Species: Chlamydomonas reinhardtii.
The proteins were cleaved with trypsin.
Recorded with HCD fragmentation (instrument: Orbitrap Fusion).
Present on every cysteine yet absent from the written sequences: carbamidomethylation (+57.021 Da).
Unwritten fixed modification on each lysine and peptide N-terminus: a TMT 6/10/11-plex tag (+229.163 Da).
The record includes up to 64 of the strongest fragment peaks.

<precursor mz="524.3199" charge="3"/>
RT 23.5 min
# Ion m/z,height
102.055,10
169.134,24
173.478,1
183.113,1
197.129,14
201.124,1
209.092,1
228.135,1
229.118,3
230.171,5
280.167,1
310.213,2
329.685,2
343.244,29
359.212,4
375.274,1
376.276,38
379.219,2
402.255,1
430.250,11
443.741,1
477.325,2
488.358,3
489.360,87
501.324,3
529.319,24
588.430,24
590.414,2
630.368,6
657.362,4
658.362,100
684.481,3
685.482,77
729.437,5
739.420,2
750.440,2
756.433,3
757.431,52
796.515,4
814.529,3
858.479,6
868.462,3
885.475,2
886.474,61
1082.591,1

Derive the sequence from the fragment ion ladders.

The neutral mass is 1569.938 Da for the 3+ precursor at m/z 524.3199.

y-ion ladder, read starting at the C-terminus, from H2O plus a proton (19.018):
y1 376.276: +357.258 = K(+229.16)
y2 489.360: +113.084 = L/I
y3 588.430: +99.070 = V
y4 685.482: +97.052 = P
y5 814.529: +129.047 = E
MH+ exceeds the last y ion by 756.42, corresponding to a stretch of undetermined residues

With a proton (1.007) as the starting point, the b ladder from the N-terminus reads:
b1 359.212: +358.205 = E with the terminal +229.16
b2 430.250: +71.038 = A
b3 529.319: +99.069 = V
b4 658.362: +129.043 = E
b5 757.431: +99.069 = V
b6 886.474: +129.043 = E
b8 1082.591: +196.117 = possibly P + V (order not shown)
Last b ion to MH+ minus water: 470.34 = possibly K(+229.16) + L/I (order not shown)

EAVEVEPVLK matches; calculated mass 1569.938 Da. These steps cannot tell L from I.

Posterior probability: 99%
Ions assigned: E immonium = 102.06; int(PV-CO) = 169.13; int(PV) = 197.13; int(VE-CO) = 201.12; int(VE) = 229.12; intact tag = 230.17; int(PVL) = 310.21; y4++ = 343.24; b1 = 359.21; y1 = 376.28; a2 = 402.26; b2 = 430.25; y2 = 489.36; a3 = 501.32; b3 = 529.32; y3 = 588.43; a4 = 630.37; b4 = 658.36; y4 = 685.48; a5 = 729.44; b5-H2O = 739.42; b5 = 757.43; y5-H2O = 796.52; y5 = 814.53; a6 = 858.48; b6-H2O = 868.46; b6 = 886.47; b8 = 1082.59